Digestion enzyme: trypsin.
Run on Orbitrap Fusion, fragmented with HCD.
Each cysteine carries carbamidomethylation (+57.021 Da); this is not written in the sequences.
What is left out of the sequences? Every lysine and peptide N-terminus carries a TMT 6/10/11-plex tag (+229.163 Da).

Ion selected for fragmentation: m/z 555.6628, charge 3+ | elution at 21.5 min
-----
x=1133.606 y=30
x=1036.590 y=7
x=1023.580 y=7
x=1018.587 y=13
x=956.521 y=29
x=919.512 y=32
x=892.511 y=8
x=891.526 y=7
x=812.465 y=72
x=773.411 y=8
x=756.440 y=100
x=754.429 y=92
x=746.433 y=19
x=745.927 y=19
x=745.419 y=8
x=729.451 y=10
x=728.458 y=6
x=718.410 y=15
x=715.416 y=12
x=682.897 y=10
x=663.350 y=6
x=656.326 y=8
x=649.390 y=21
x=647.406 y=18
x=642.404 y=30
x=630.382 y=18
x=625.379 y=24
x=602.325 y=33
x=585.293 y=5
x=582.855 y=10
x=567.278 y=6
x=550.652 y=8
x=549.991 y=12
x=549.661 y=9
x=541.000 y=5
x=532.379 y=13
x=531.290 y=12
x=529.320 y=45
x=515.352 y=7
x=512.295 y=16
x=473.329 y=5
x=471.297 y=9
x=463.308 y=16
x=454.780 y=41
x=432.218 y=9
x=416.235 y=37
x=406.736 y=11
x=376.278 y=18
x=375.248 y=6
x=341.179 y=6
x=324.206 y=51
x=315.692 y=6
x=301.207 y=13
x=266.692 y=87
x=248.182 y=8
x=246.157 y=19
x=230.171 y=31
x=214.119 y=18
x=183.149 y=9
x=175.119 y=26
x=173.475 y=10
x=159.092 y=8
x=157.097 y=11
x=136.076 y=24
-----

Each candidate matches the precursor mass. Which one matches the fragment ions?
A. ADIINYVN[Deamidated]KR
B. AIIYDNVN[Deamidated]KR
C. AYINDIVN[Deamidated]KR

Candidate A. Matched b and y ion counts: 17 for A, 11 for B and 11 for C.

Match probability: 99%
Fragment annotation: 136.076 (imm Y) | 175.119 (y1) | 230.171 (whole tag) | 266.692 (y2^2) | 301.207 (b1) | 315.692 (y3-NH3^2) | 324.206 (y3^2) | 416.235 (b2) | 512.295 (y6^2) | 515.352 (y2-NH3) | 529.320 (b3) | 532.379 (y2) | 549.661 (prec-H2O^3) | 549.991 (prec-NH3^3) | 625.379 (y8^2) | 630.382 (y3-NH3) | 642.404 (b4) | 647.406 (y3) | 682.897 (y9^2) | 728.458 (y4-H2O) | 729.451 (y4-NH3) | 756.440 (b5) | 892.511 (y5-NH3) | 919.512 (b6) | 1018.587 (b7) | 1023.580 (y6) | 1133.606 (b8)